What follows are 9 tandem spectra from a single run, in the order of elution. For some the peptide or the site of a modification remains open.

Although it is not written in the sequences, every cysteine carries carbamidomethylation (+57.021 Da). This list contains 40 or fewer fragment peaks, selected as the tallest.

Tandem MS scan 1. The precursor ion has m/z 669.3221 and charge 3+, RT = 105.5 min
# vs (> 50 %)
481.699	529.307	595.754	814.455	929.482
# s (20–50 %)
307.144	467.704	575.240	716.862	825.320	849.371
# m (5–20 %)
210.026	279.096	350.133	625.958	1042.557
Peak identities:
ion	m/z
y4	529.307
y6 +WV	814.455
y7 +D	929.482
y8 +L	1042.557
b5	575.240
b8 2+ +YSH	481.699
b10 2+ +LD	595.754
internal DY	279.096
Matches: {"SRSEDYSHLDWVPREK via the M+2 peak": "90%"}
Elemental formula: C87H130N26O29 | Theoretical neutral mass: 2002.9497 Da | Matched intensity: 67% | Bond coverage: 5 of 15 | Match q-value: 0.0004 | Protein match: LPS-assembly protein LptD (lptD, A5VXJ8) | Observed mass: 2004.944 Da (M+2 peak)

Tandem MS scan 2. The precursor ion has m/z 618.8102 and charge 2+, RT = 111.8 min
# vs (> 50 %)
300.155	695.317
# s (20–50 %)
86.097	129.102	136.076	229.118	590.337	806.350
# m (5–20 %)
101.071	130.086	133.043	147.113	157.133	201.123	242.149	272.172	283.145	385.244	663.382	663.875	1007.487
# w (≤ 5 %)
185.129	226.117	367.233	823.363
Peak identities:
ion	m/z
y1 +K	147.113
y6	695.317
y9 +ALQ	1007.487
b2 +LD	229.118
b3 +A	300.155
y1-H2O	129.102
y1-NH3	130.086
y7-NH3	806.350
a2	201.123
internal AL-CO	157.133
internal AL	185.129
internal QP	226.117
internal LQ	242.149
imm. L/I	86.097
imm. Q	101.071
imm. C(cam)	133.043
Matches: {"LDALQPCGSFK via the M+1 peak": "99%"}
Elemental formula: C54H86N14O17S | Theoretical neutral mass: 1234.6016 Da | Matched intensity: 81% | Bond coverage: 4 of 10 | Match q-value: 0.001 | Protein match: L-serine ammonia-lyase (PP_2930, Q88IR9) | Observed mass: 1235.606 Da (M+1 peak)

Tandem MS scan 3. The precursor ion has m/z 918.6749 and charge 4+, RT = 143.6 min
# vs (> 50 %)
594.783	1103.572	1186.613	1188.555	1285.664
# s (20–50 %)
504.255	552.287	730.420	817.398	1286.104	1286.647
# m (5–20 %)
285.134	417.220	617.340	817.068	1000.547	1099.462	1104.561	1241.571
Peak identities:
ion	m/z
y10	1188.555
y10 2+	594.783
b2 +HF	285.134
b9	1099.462
y11-H2O	1241.571
Matches: {"HFEAGNWEQPGYDQHLLTSQAAPACSLHGQYR via the M+3 peak": "45%", "HFEAGNWEQPGYDQHLLTSQ(+0.98)AAPACSLHGQYR via the M+2 peak": "5%", "HFEAGNWEQPGYDQ(+0.98)HLLTSQAAPACSLHGQYR via the M+2 peak": "5%"}
Either deamidation, or the instrument picked a heavier isotope.
Observed mass: 3670.670 Da (M+3 peak)

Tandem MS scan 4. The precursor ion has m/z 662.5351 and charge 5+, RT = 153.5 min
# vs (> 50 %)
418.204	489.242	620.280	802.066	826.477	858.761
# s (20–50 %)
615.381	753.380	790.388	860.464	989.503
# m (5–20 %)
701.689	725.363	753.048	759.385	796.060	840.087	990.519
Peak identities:
ion	m/z
y4	418.204
y5 +A	489.242
y6 +M	620.280
y8 +GL	790.388
b19 3+	701.689
b20 3+ +A	725.363
b22 3+ +TE	802.066
b24 3+ +LG	858.761
Matches: {"RDSVIISLHCHNDRGTGIAATELGLMAGADR via the M+2 peak": "45%", "RDSVLISLHCHNDRGTGIAATELGLMAGADR via the M+2 peak": "45%"}
The I/L forms fit the peaks equally well.
Observed mass: 3307.639 Da (M+2 peak)

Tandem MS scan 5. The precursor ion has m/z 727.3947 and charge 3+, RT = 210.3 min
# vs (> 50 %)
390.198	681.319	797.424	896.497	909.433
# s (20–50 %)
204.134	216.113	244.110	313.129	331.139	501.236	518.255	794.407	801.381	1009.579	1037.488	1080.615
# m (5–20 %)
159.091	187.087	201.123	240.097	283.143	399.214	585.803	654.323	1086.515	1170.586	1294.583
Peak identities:
ion	m/z
y3 +HSR	399.214
y7	797.424
y8 +V	896.497
y9 +I	1009.579
y10 +A	1080.615
b11	1170.586
b11 2+	585.803
Matches: {"HKGSFENLSVAIVGDILHSR via the M+1 peak": "90%"}
Elemental formula: C96H155N29O29 | Theoretical neutral mass: 2178.1546 Da | Matched intensity: 32% | Bond coverage: 5 of 19 | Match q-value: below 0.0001 | Protein match: Aspartate carbamoyltransferase catalytic subunit (pyrB, Q88D30) | Observed mass: 2179.162 Da (M+1 peak)

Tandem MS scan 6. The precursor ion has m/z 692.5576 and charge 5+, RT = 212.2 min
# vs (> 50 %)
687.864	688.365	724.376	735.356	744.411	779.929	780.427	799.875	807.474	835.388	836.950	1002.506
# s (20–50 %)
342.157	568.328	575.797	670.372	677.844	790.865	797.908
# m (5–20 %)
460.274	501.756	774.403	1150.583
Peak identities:
ion	m/z
y4	460.274
y7 +PHL	807.474
y10 +DNN	1150.583
y10 2+	575.797
y12 2+ +GF	677.844
y13 2+ +D	735.356
y14 2+ +E	799.875
y15 2+ +A	835.388
b3 +GFH	342.157
b5 +LL	568.328
y14-H2O 2+	790.865
Matches: {"GFHLLTSKPVM(+15.99)YIANVAEDGFDNNPHLDVVK via the M+2 peak": "85%", "GFHLLTSKPVM(+15.99)YIAN(+0.98)VAEDGFDNNPHLDVVK via the M+1 peak": "5%"}
Either deamidation, or the instrument picked a heavier isotope.
Elemental formula: C156H238N40O47S | Theoretical neutral mass: 3455.7184 Da | Matched intensity: 41% | Bond coverage: 9 of 30 | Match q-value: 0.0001 | Protein match: Ribosome-binding ATPase YchF (ychF, Q88PX9) | Observed mass: 3457.752 Da (M+2 peak)

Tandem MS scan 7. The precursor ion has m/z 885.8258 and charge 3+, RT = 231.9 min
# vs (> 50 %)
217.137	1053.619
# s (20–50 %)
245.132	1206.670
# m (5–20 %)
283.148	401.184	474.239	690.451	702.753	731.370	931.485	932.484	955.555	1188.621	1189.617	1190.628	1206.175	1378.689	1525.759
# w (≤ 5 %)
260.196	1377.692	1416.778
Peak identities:
ion	m/z
y2 +LK	260.196
y6	690.451
y17 2+	955.555
y19 2+ +PV	1053.619
y22 2+ +SSM	1206.175
b2 +ML	245.132
b4-H2O	401.184
b22-H2O 2+	1189.617
a2	217.137
y22 2+ M+1	1206.670
Matches: {"MLSSMPVGEITQPIRIPN(+0.98)GFIILK": "55%"}
Observed mass: 2654.456 Da

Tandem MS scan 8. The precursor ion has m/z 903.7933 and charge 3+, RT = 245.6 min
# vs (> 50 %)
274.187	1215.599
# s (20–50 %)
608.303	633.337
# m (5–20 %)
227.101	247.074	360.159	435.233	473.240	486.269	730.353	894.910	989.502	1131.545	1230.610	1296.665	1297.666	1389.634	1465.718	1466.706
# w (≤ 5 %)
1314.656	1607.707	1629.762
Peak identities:
ion	m/z
y2 +VR	274.187
y4 +PD	486.269
y5 +F	633.337
y8 +ENI	989.502
y10 +PE	1215.599
y10 2+	608.303
y11 +V	1314.656
y11-H2O	1296.665
internal PE	227.101
internal FVPE	473.240
y11-H2O M+1	1297.666
Matches: {"ASITGEIVM(+15.99)DNVFVPEENIFPDVR via the M+2 peak": "85%", "ASITGEIVM(+15.99)DN(+0.98)VFVPEENIFPDVR via the M+1 peak": "5%"}
Either deamidation, or the instrument picked a heavier isotope.
Elemental formula: C120H187N29O40S | Theoretical neutral mass: 2706.3211 Da | Matched intensity: 72% | Bond coverage: 6 of 23 | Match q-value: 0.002 | Protein match: glutaryl-CoA dehydrogenase (ETF) (gcdH, Q88RH2) | Observed mass: 2708.358 Da (M+2 peak)

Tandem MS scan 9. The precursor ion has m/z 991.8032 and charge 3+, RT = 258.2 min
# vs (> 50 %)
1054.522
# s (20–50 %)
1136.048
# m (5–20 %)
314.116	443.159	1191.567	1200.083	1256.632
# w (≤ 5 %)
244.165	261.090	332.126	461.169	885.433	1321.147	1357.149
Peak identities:
ion	m/z
y15 2+	885.433
y18 2+ +PQI	1054.522
y19 2+ +Y	1136.048
y20 2+ +Q	1200.083
y21 2+ +L	1256.632
y22 2+ +E	1321.147
b2 +EM	261.090
b3 +A	332.126
b4 +E	461.169
y20-NH3 2+	1191.567
b3-H2O	314.116
b4-H2O	443.159
Matches: {"EMAELQYPQIYVDDLFSDADRIANR via the M+1 peak": "90%"}
Elemental formula: C130H198N34O44S | Theoretical neutral mass: 2971.4022 Da | Matched intensity: 96% | Bond coverage: 7 of 24 | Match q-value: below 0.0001 | Protein match: enoyl-CoA hydratase (PP_2217, Q88KS2) | Observed mass: 2972.388 Da (M+1 peak)

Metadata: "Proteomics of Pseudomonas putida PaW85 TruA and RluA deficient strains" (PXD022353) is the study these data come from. The origin of the sample is Pseudomonas putida KT2440. Sample details: strain: PaW85 (KT2440 isogenic); material: whole cells; genotype: truA deletion; medium: M9 glucose + casamino acids; time: mid-log phase. The proteins were cleaved with trypsin. Spectrometer: LTQ Orbitrap XL.